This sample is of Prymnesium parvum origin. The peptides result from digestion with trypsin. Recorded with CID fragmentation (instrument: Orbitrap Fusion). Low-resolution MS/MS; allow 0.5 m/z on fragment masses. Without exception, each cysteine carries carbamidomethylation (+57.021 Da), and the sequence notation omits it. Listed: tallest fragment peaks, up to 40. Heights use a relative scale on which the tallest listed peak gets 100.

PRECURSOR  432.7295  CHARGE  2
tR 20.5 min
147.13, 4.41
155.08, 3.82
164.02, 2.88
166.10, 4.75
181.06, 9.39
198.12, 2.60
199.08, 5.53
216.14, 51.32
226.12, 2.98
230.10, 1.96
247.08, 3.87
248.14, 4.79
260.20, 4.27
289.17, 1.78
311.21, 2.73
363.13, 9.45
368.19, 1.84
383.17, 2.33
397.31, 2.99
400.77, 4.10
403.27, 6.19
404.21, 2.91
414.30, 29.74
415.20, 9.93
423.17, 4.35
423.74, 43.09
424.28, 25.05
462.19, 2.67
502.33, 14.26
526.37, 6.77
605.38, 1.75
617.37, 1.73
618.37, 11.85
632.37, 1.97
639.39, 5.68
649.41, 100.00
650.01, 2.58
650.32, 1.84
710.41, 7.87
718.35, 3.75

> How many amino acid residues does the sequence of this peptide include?
It has 8 residues.

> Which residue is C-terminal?
Lysine [K].

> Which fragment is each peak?
147.13 y1
289.17 y3
403.27 y4
502.33 y5
649.41 y6
216.14 b2
363.13 b3
462.19 b4
718.35 b7
198.12 b2-H2O
199.08 b2-NH3
423.74 precursor-H2O++

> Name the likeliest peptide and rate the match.
SQFVNAAK - 99%

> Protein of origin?
PH domain-containing protein (AB1Y20_014617, A0AB34ICK0), residues 320 to 327.